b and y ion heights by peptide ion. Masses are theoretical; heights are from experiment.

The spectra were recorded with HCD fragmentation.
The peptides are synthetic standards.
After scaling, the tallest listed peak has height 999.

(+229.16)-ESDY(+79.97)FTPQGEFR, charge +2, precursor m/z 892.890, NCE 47
<peaks>
175.119:599 y1+
322.187:579 y2+
359.213:430 b1+
446.245:140 b2+
451.230:40 y3+
508.251:110 y4+
561.272:999 b3+
636.310:20 y5+
733.363:230 y6+
804.301:210 b4+
834.410:20 y7+
951.370:70 b5+
981.479:20 y8+
1224.509:10 y9+
</peaks>

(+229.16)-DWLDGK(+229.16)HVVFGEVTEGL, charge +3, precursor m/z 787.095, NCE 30
<peaks>
132.102:155 y1+
189.123:155 y2+
318.166:86 y3+
345.197:189 b1+
419.214:103 y4+
587.337:103 b6++
655.867:465 b7++
704.346:69 y7+
705.401:809 b8++
754.935:792 b9++
759.387:293 b4+
828.469:413 b10++
856.980:189 b11++
921.501:999 b12++
971.035:448 b13++
1021.559:138 b14++
1114.591:121 b16++
</peaks>

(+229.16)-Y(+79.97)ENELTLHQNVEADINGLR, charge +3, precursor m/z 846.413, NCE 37
<peaks>
175.119:539 y1+
345.224:140 y3+
459.267:170 y4+
473.200:160 b1+
572.352:939 y5+
602.242:170 b2+
655.305:290 b8++
683.347:380 y12++
687.378:180 y6+
716.285:320 b3+
719.334:250 b9++
758.416:450 y7+
776.356:260 b10++
845.328:999 b4+
887.458:719 y8+
958.412:589 b5+
983.443:140 b14++
986.527:549 y9+
1059.460:290 b6+
1100.569:969 y10+
1172.544:330 b7+
1228.628:739 y11+
1365.687:250 y12+
</peaks>

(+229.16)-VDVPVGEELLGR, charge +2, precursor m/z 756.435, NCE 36
<peaks>
175.119:130 y1+
232.140:50 y2+
329.239:180 b1+
345.224:40 y3+
444.266:999 b2+
458.309:140 y4+
543.334:310 b3+
587.351:90 y5+
640.387:20 b4+
739.455:90 b5+
773.415:40 y7+
796.477:40 b6+
872.484:20 y8+
925.519:60 b7+
969.536:290 y9+
1054.562:100 b8+
1068.605:260 y10+
1167.646:50 b9+
1183.632:130 y11+
1280.730:10 b10+
1337.751:20 b11+
</peaks>

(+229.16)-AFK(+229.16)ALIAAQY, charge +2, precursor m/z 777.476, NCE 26
<peaks>
301.207:20 b1+
310.140:60 y2+
381.177:20 y3+
448.276:10 b2+
452.214:20 y4+
495.331:110 b5++
551.873:360 b6++
565.298:10 y5+
587.392:380 b7++
622.910:519 b8++
686.939:999 b9++
805.534:30 b3+
876.571:30 b4+
989.655:70 b5+
1102.739:110 b6+
1106.677:10 y8+
1173.776:80 b7+
1244.813:130 b8+
1253.745:30 y9+
</peaks>

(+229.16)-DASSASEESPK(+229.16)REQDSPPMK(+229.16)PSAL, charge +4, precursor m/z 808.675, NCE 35
<peaks>
132.102:10 y1+
290.171:20 y3+
345.197:160 b1+
387.224:100 y4+
416.234:40 b2+
486.791:20 y7++
503.266:40 b3+
535.318:140 y8++
568.637:20 b12+++
590.298:50 b4+
611.651:40 b13+++
654.337:30 b14+++
661.335:80 b5+
692.680:999 b15+++
713.738:30 y15+++
721.690:150 b16+++
742.749:150 y16+++
748.367:100 b6+
754.041:50 b17+++
774.401:20 b11++
785.763:70 y17+++
830.072:20 b19+++
875.522:20 y6+
877.410:80 b7+
949.158:50 b20+++
963.167:40 y23+++
972.575:100 y7+
981.002:10 b14++
1006.453:80 b8+
1038.516:90 b15++
1069.628:130 y8+
1082.032:30 b16++
1156.660:130 y9+
</peaks>

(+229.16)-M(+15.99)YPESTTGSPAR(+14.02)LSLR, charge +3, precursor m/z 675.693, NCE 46
<peaks>
175.119:999 y1+
288.203:120 y2+
375.235:220 y3+
377.206:320 b1+
413.767:220 y7++
457.283:80 y8++
485.793:210 y9++
488.319:270 y4+
536.317:180 y10++
540.269:350 b2+
586.841:60 y11++
630.357:170 y12++
694.878:40 y13++
743.405:190 y14++
766.364:60 b4+
824.936:60 y15++
</peaks>

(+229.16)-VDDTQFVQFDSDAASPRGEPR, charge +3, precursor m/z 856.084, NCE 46
<peaks>
175.119:519 y1+
272.172:999 y2+
307.672:30 y5++
329.239:160 b1+
356.198:20 y6++
444.266:260 b2+
458.236:80 y4+
470.752:70 y9++
559.292:490 b3+
571.781:20 y11++
660.340:160 b4+
711.390:10 y6+
788.399:280 b5+
935.467:80 b6+
940.496:10 y9+
1034.536:20 b7+
</peaks>